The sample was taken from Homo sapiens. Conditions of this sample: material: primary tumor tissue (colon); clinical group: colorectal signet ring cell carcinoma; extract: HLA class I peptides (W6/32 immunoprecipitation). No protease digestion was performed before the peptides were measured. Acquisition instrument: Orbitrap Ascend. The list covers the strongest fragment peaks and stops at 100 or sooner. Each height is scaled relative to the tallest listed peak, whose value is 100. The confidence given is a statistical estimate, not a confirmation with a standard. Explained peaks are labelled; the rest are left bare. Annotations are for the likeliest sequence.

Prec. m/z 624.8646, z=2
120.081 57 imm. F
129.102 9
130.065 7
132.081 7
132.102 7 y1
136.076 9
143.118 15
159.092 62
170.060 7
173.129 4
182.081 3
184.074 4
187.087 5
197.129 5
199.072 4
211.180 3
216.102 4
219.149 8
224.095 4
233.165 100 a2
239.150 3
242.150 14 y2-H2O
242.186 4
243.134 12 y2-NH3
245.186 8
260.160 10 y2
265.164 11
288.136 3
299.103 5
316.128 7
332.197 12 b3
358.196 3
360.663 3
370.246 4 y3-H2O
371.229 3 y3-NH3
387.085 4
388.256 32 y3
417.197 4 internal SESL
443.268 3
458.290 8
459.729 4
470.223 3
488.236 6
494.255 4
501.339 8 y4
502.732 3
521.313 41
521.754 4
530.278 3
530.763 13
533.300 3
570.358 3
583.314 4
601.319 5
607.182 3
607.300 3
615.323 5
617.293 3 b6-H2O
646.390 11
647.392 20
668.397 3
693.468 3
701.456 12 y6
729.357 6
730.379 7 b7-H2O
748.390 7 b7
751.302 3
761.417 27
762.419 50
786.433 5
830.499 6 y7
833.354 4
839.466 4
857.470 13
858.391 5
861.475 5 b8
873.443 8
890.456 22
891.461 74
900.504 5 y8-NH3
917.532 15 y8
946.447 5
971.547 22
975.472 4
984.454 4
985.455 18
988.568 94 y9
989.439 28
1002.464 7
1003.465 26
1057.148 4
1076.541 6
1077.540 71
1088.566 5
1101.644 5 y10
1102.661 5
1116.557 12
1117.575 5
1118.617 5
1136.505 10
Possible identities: {"FLASESLIKQI": "99%"}
Mass error: +1.7 ppm | Intensity explained: 34% | Bond coverage: 9 of 10 | Species: Homo sapiens | Order not fixed by the main ion series: S6-L7
Further peaks fit a co-eluting peptide: GLWEDGRSTLL [z=2] - 245.19 is y2, 646.39 is y6, 761.42 is y7, 890.46 is y8, 1002.46 is b9, 1076.54 is y9